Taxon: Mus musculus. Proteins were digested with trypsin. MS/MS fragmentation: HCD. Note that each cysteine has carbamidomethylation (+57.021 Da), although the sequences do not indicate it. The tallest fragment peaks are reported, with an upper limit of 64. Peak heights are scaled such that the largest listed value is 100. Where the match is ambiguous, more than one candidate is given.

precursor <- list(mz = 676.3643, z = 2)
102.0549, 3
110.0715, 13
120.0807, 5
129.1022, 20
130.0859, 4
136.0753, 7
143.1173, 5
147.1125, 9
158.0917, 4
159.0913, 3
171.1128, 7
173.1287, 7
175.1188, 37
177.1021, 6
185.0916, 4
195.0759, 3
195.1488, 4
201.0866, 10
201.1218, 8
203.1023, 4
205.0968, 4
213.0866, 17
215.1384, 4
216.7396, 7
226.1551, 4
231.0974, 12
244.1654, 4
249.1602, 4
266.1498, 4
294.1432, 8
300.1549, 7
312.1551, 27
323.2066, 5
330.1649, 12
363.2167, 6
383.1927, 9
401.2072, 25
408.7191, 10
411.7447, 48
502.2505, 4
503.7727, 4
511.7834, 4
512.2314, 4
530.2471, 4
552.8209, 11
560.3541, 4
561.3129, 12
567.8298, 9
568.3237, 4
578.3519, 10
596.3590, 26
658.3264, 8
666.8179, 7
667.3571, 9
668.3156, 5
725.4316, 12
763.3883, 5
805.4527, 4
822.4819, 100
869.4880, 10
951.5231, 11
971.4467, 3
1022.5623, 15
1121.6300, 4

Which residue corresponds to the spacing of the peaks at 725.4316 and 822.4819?
The two peaks differ by 97.0503; this matches proline (P), residue mass 97.0528.

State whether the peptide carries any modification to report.
No, none.

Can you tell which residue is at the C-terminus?
Arginine, i.e. R.

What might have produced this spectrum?
ETVAEPPKVPER, probability 99%

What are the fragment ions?
- y1 +R, 175.1188
- y6, 725.4316
- y6²⁺, 363.2167
- y7 +P, 822.4819
- y7²⁺, 411.7447
- y9 +AE, 1022.5623
- y9²⁺, 511.7834
- y10 +V, 1121.6300
- y10²⁺, 561.3129
- b2 +ET, 231.0974
- b3 +V, 330.1649
- b4 +A, 401.2072
- b5 +E, 530.2471
- b9, 951.5231
- y1-NH3, 158.0917
- y7-NH3, 805.4527
- b2-H2O, 213.0866
- b3-H2O, 312.1551
- b4-H2O, 383.1927
- b5-H2O, 512.2314
- a1, 102.0549
- a2, 203.1023
- a5, 502.2505
- prec-H2O²⁺, 667.3571
- int. VA-CO, 143.1173
- int. VA, 171.1128
- int. TV-CO, 173.1287
- int. AE, 201.0866
- int. TV, 201.1218
- int. PK, 226.1551
- int. VAE, 300.1549
- int. PPK, 323.2066

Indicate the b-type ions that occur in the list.
b2, b3, b4, b5 and b9.